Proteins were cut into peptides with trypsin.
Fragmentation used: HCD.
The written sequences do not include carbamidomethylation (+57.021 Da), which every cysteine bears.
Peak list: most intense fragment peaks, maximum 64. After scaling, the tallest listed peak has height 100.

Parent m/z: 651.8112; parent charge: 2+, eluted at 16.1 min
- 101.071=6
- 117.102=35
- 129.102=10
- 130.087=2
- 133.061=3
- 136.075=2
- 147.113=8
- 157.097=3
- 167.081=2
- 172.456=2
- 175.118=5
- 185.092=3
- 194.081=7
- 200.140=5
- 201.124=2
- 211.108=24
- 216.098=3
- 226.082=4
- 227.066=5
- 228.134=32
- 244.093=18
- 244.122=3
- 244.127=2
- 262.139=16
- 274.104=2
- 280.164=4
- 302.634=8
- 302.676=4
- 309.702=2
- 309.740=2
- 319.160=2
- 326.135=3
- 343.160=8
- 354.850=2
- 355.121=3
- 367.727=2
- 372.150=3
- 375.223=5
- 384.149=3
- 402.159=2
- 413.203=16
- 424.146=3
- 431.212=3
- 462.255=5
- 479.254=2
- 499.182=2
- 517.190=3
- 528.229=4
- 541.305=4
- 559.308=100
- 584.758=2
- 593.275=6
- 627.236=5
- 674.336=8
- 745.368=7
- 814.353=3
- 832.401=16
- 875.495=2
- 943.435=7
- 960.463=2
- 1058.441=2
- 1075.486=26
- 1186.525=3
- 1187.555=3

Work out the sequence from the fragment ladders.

Precursor at m/z 651.8112 and 2+, hence neutral mass 1301.608 Da.

y ladder as read from the C-terminus, with water plus a proton (19.018) as the base:
y1 147.113: +128.095 = K
y2 262.139: +115.026 = D
y3 375.223: +113.084 = L/I
y4 462.255: +87.032 = S
y5 559.308: +97.053 = P
y6 674.336: +115.028 = D
y7 745.368: +71.032 = A
y8 832.401: +87.033 = S
y9 960.463: +128.062 = Q
y10 1075.486: +115.023 = D
MH+ exceeds the last y ion by 227.13, corresponding to a gap that could be A + R, or L/I + N, or Q + V

Beginning at a proton (1.007), read the b ions from the N-terminus:
b2 228.134: +227.127 = a gap that could be A + R, or L/I + N, or Q + V
b3 343.160: +115.026 = D

The steps fix (227.127 Da)DQSADPSLDK, where a mass stands for residues that they leave open. Read L as L or I.

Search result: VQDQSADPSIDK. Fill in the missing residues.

VQ weighs 227.127, for the gap of 227.127.
Total: 1301.610 Da calculated, 1301.608 Da from the precursor.

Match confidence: 0.99
Labelled peaks: 101.071: imm Q; 129.102: y1-H2O; 130.087: y1-NH3; 147.113: y1; 157.097: internal PS-CO; 167.081: internal PS-H2O; 185.092: internal PS; 200.140: a2; 201.124: internal SI; 211.108: b2-NH3; 216.098: internal QS; 228.134: b2; 244.093: internal QD; 244.127: y2-H2O; 262.139: y2; 274.104: internal SAD; 326.135: b3-NH3; 343.160: b3; 372.150: internal QDQ; 375.223: y3; 402.159: internal DQSA; 413.203: internal DPSI; 462.255: y4; 559.308: y5; 593.275: y11-H2O++; 674.336: y6; 745.368: y7; 832.401: y8; 943.435: y9-NH3; 960.463: y9; 1075.486: y10; 1186.525: y11-NH3